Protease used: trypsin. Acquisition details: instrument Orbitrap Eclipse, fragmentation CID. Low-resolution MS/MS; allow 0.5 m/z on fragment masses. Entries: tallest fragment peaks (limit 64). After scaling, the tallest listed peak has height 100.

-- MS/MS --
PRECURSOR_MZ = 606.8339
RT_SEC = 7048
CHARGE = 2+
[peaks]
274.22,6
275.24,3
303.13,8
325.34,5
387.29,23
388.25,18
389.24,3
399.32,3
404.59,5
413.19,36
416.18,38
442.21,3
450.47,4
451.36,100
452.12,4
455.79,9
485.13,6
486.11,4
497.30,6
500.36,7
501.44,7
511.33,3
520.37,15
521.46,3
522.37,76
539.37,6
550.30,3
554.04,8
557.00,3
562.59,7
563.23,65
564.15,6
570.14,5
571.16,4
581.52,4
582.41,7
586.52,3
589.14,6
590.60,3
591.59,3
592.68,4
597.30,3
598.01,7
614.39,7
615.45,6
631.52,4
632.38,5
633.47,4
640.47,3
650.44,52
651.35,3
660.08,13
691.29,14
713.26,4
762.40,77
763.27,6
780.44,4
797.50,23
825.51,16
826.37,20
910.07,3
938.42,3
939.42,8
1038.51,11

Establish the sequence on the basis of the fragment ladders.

The precursor ion (m/z 606.8339, charge 2+) has a neutral mass of 1211.653 Da.

y series, C-terminal end first, starting from the mass of water plus a proton (19.018):
y1 451.36: +432.34 = K(+304.21)
y2 522.37: +71.01 = A
y3 650.44: +128.07 = Q
y4 797.50: +147.06 = F
Taking the last y ion from MH+ leaves 415.16 = a gap, not read here

The b ladder begins at 1.007 (a proton) and is read from the N-terminus:
b 303.13: +302.12 = a gap, not read here
b 416.18: +113.05 = L/I
b 563.23: +147.05 = F
b 691.29: +128.06 = Q
b 762.40: +71.11 = A
The last b ion falls 432.25 short of MH+ minus water, which corresponds to K(+304.21)

These steps get as far as [302.12]LFQAK(tmtpro), leaving the gaps open. L stands for leucine or isoleucine, which have the same mass.

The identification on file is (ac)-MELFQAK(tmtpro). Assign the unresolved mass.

The gap of 302.12 is (ac)-ME, calculated 302.094.
Peptide mass: 1211.654 Da (calculated).

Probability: 99%
Matched peaks: 303.13 [b2], 416.18 [b3], 451.36 [y1], 455.79 [y5^2], 520.37 [y6^2], 522.37 [y2], 563.23 [b4], 564.15 [b4 M+1], 632.38 [y3-18], 650.44 [y3], 651.35 [y3 M+1], 691.29 [b5], 762.40 [b6], 763.27 [b6 M+1], 780.44 [y4-17], 797.50 [y4]